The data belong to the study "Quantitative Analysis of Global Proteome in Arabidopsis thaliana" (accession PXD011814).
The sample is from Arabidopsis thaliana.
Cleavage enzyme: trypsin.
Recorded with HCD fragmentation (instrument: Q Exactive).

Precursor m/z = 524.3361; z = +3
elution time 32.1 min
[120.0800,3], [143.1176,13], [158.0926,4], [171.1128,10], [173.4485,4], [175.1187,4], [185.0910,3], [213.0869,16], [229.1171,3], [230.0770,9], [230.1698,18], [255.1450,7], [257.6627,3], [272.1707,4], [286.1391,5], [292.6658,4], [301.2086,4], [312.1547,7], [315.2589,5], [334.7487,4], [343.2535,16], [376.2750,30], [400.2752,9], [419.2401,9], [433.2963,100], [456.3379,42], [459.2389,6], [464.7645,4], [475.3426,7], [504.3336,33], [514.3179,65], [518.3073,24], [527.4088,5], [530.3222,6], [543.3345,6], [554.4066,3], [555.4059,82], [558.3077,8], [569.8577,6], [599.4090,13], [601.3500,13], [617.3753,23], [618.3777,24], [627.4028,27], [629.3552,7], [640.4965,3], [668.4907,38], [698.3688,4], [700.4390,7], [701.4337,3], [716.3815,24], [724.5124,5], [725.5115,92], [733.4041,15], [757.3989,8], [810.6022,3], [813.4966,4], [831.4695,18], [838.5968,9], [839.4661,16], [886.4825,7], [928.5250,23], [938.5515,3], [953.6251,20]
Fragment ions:
376.2750  y1 +K[+229.1629]
433.2963  y2 +G
504.3336  y3 +A
618.3777  y4 +N
733.4041  y5 +D
343.2535  b1 +[+229.1629]-I
456.3379  b2 +L
555.4059  b3 +V
668.4907  b4 +L
725.5115  b5 +G
838.5968  b6 +L
953.6251  b7 +D
601.3500  y4-NH3
716.3815  y5-NH3
886.4825  y7-NH3
315.2589  a1
527.4088  a3
640.4965  a4
810.6022  a6
143.1176  internal LG-CO
171.1128  internal LG
229.1171  internal LD
230.0770  internal DN
286.1391  internal GLD
230.1698  cleaved tag
Likeliest peptide: [+229.1629]-ILVLGLDNAGK[+229.1629] [very high, 99%]
Modifications: a TMT 6/10/11-plex tag on the N-terminus and a TMT 6/10/11-plex tag on K11; Formula: C66[13C]8H129N15[15N]2O19; Theoretical neutral mass: 1569.9860 Da; Bonds covered: 10 of 10; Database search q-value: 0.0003